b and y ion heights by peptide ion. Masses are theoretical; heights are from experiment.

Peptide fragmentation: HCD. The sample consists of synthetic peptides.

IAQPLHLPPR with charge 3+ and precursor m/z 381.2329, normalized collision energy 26
175.119|283 (y1)
185.128|166 (b2)
272.172|79 (y2)
310.187|593 (y5²⁺)
313.187|26 (b3)
330.695|100 (b6²⁺)
366.729|87 (y6²⁺)
369.224|935 (y3)
415.256|999 (y7²⁺)
482.309|410 (y4)
514.804|448 (y9²⁺)
523.324|108 (b5)
619.367|357 (y5)
660.383|104 (b6)
732.452|159 (y6)
829.504|784 (y7)

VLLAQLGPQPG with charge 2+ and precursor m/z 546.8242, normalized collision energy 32
173.092|999 (y2)
213.160|153 (b2)
326.244|69 (b3)
397.281|34 (b4)
398.203|28 (y4)
525.340|112 (b5)
638.424|62 (b6)
695.445|80 (b7)
920.556|18 (b9)

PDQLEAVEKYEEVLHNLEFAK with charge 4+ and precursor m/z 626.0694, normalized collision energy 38
147.113|805 (y1)
183.113|137 (y3²⁺)
213.087|580 (b2)
218.150|370 (y2)
341.146|991 (b3)
365.218|282 (y3)
429.727|553 (y7²⁺)
454.230|291 (b4)
494.261|303 (y4)
583.272|320 (b5)
594.297|104 (b15³⁺)
607.345|322 (y5)
632.311|170 (b16³⁺)
654.309|544 (b6)
664.846|149 (y11²⁺)
683.349|122 (y17³⁺)
721.388|999 (y6)
746.378|183 (y12²⁺)
753.378|246 (b7)
810.425|244 (y13²⁺)
858.447|769 (y7)
874.946|195 (y14²⁺)
882.420|134 (b8)
959.999|141 (y16²⁺)
971.531|340 (y8)
1199.642|173 (y10)
1328.684|162 (y11)
1491.748|142 (y12)

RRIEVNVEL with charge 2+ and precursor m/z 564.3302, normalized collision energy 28
132.102|30 (y1)
261.145|31 (y2)
278.172|80 (b4²⁺)
313.210|18 (b2)
327.706|34 (b5²⁺)
384.727|216 (b6²⁺)
434.262|217 (b7²⁺)
498.783|999 (b8²⁺)
555.336|208 (b4)
573.324|20 (y5)
768.448|37 (b6)
867.516|31 (b7)
996.559|15 (b8)

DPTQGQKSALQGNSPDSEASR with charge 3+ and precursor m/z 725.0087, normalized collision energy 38
175.119|178 (y1)
213.087|293 (b2)
262.151|90 (y2)
314.135|243 (b3)
333.188|277 (y3)
381.175|282 (y7²⁺)
421.704|16 (b8²⁺)
424.691|27 (y8²⁺)
442.193|91 (b4)
457.222|23 (b9²⁺)
462.231|113 (y4)
499.215|49 (b5)
549.263|955 (y5)
627.273|142 (b6)
664.290|372 (y6)
755.368|21 (b7)
761.342|999 (y7)
773.876|28 (y15²⁺)
842.400|52 (b8)
848.374|339 (y8)
866.416|35 (y17²⁺)
913.437|145 (b9)
962.417|162 (y9)
980.970|23 (y19²⁺)
1019.439|513 (y10)
1026.521|59 (b10)
1147.497|140 (y11)
1260.582|68 (y12)
1331.619|30 (y13)
1418.651|74 (y14)

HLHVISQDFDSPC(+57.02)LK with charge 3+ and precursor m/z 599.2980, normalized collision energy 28
147.113|249 (y1)
244.142|80 (b4²⁺)
251.150|60 (b2)
260.197|66 (y2)
300.684|241 (b5²⁺)
344.200|177 (b6²⁺)
388.209|160 (b3)
408.230|200 (b7²⁺)
433.707|83 (y7²⁺)
465.743|999 (b8²⁺)
487.278|354 (b4)
517.280|351 (y4)
539.277|126 (b9²⁺)
555.250|95 (y9²⁺)
596.791|301 (b10²⁺)
600.362|299 (b5)
604.312|442 (y5)
640.307|62 (b11²⁺)
687.394|80 (b6)
704.842|117 (y12²⁺)
719.339|791 (y6)
815.452|78 (b7)
866.408|296 (y7)
930.479|158 (b8)
981.435|422 (y8)
1196.525|167 (y10)

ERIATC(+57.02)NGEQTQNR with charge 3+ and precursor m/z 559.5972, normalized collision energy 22
175.119|52 (y1)
209.114|14 (y3²⁺)
259.638|60 (y4²⁺)
286.151|62 (b2)
289.162|184 (y2)
323.667|191 (y5²⁺)
366.179|42 (b6²⁺)
388.188|48 (y6²⁺)
399.235|37 (b3)
416.699|89 (y7²⁺)
417.220|270 (y3)
423.200|103 (b7²⁺)
451.711|298 (b8²⁺)
470.272|176 (b4)
473.720|69 (y8²⁺)
516.232|584 (b9²⁺)
518.268|716 (y4)
553.736|78 (y9²⁺)
571.320|172 (b5)
580.262|215 (b10²⁺)
604.260|80 (y10²⁺)
630.786|142 (b11²⁺)
639.778|22 (y11²⁺)
646.327|999 (y5)
694.815|45 (b12²⁺)
696.320|27 (y12²⁺)
731.350|164 (b6)
751.836|32 (b13²⁺)
775.369|136 (y6)
832.391|183 (y7)
845.393|142 (b7)
902.415|112 (b8)
946.434|75 (y8)
1031.458|147 (b9)
1159.516|28 (b10)

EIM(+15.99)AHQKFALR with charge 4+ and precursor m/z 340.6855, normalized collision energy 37
175.119|704 (y1)
253.658|16 (y4²⁺)
288.203|457 (y2)
300.512|41 (y7³⁺)
359.240|999 (y3)
381.735|9 (y6²⁺)
450.264|137 (y7²⁺)
485.783|29 (y8²⁺)
506.309|675 (y4)
634.404|234 (y5)
762.462|210 (y6)
899.521|25 (y7)

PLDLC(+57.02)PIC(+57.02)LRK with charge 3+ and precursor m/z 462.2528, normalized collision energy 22
147.113|18 (y1)
211.144|153 (b2)
288.668|43 (y4²⁺)
303.214|14 (y2)
326.171|74 (b3)
393.736|195 (y6²⁺)
416.298|64 (y3)
439.255|67 (b4)
473.752|119 (y7²⁺)
530.294|126 (y8²⁺)
576.329|443 (y4)
587.807|999 (y9²⁺)
599.286|263 (b5)
619.823|41 (b10²⁺)
644.349|639 (y10²⁺)
689.413|52 (y5)
696.339|27 (b6)
786.465|234 (y6)
809.423|19 (b7)
946.496|25 (y7)

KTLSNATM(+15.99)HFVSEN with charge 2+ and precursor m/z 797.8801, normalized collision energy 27
133.061|131 (y1)
230.150|107 (b2)
262.103|65 (y2)
343.234|82 (b3)
349.135|234 (y3)
430.266|34 (b4)
448.204|171 (y4)
500.748|307 (b9²⁺)
574.282|749 (b10²⁺)
595.272|85 (y5)
623.816|999 (b11²⁺)
667.332|398 (b12²⁺)
731.853|637 (b13²⁺)
732.331|257 (y6)
733.833|46 (y13²⁺)
863.429|83 (b8)
980.414|88 (y8)
1000.488|197 (b9)
1051.451|60 (y9)
1147.556|142 (b10)
1165.494|51 (y10)
1246.625|126 (b11)
1252.526|87 (y11)
1365.610|68 (y12)

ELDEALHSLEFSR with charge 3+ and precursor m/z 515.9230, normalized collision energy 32
175.119|115 (y1)
243.134|48 (b2)
262.151|76 (y2)
358.161|27 (b3)
409.219|292 (y3)
438.222|867 (y7²⁺)
494.764|216 (y8²⁺)
530.283|392 (y9²⁺)
538.262|383 (y4)
594.804|255 (y10²⁺)
651.346|260 (y5)
652.318|721 (y11²⁺)
708.859|41 (y12²⁺)
738.378|999 (y6)
875.437|468 (y7)
895.416|17 (b8)
988.521|77 (y8)
1059.558|37 (y9)